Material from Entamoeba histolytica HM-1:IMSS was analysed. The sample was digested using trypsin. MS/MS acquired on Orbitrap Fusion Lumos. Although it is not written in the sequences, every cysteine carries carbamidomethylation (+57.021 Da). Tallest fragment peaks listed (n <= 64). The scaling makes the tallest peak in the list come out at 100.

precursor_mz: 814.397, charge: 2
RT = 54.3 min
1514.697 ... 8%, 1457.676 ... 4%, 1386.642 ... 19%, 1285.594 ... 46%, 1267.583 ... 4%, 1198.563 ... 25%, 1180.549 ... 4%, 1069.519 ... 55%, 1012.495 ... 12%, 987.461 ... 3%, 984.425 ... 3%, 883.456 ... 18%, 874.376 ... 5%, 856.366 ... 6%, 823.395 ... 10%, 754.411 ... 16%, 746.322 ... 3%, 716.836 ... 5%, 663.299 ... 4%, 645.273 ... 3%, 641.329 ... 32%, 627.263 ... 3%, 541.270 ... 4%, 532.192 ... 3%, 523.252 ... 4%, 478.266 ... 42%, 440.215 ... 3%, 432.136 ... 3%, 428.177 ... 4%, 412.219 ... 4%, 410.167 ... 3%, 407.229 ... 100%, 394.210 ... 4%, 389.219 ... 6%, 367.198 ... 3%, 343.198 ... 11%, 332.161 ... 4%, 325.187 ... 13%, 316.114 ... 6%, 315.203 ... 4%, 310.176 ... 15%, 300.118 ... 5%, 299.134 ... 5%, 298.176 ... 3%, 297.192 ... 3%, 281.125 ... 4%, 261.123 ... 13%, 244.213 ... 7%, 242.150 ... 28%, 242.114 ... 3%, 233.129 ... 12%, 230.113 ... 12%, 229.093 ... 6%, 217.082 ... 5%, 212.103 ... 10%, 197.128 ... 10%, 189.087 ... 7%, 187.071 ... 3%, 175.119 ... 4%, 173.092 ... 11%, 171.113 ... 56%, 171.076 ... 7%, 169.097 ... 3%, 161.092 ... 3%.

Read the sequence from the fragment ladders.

The precursor at m/z 814.397, charge 2+, has a neutral mass of 1626.779 Da.

y series, reading in from the C-terminus, initial value water plus a proton (19.018):
y2 310.176: +291.158 = a gap (could be K + Y, in either order)
y3 407.229: +97.053 = P
y4 478.266: +71.037 = A
y5 641.329: +163.063 = Y
y6 754.411: +113.082 = L/I
y7 883.456: +129.045 = E
y8 1012.495: +129.039 = E
y9 1069.519: +57.024 = G
y10 1198.563: +129.044 = E
y11 1285.594: +87.031 = S
y12 1386.642: +101.048 = T
y13 1457.676: +71.034 = A
y14 1514.697: +57.021 = G
Gap between the last y ion and the whole peptide (MH+): 113.09 = L/I

b series, read from the N-terminus, starting from a proton (1.007):
b2 171.113: +170.106 = a gap (could be A + V, or G + L/I, in either order)
b3 242.150: +71.037 = A
b4 343.198: +101.048 = T
b? 874.376: +531.178 = a gap that this step does not resolve
b? 987.461: +113.085 = L/I

Partial sequence: LGATSEGEELYAP<291.158>. Each L may be isoleucine.

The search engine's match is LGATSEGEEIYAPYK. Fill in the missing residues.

YK accounts for the 291.158 gap (calc. 291.158).
Peptide mass: 1626.778 Da (calculated).

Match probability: 0.99
Fragment matches:
161.092  int TS-CO
169.097  int AP
171.076  int TS-H2O
171.113  b2
173.092  int AT
187.071  int EG
189.087  int TS
212.103  int GAT-H2O
217.082  int SE
230.113  int GAT
233.129  int PY-CO
242.150  b3
261.123  int PY
310.176  y2
315.203  a4
316.114  int EGE
325.187  b4-H2O
332.161  int YAP
343.198  b4
389.219  y3-H2O
407.229  y3
412.219  b5-H2O
478.266  y4
641.329  y5
754.411  y6
856.366  b9-H2O
874.376  b9
883.456  y7
987.461  b10
1012.495  y8
1069.519  y9
1180.549  y10-H2O
1198.563  y10
1267.583  y11-H2O
1285.594  y11
1386.642  y12
1457.676  y13
1514.697  y14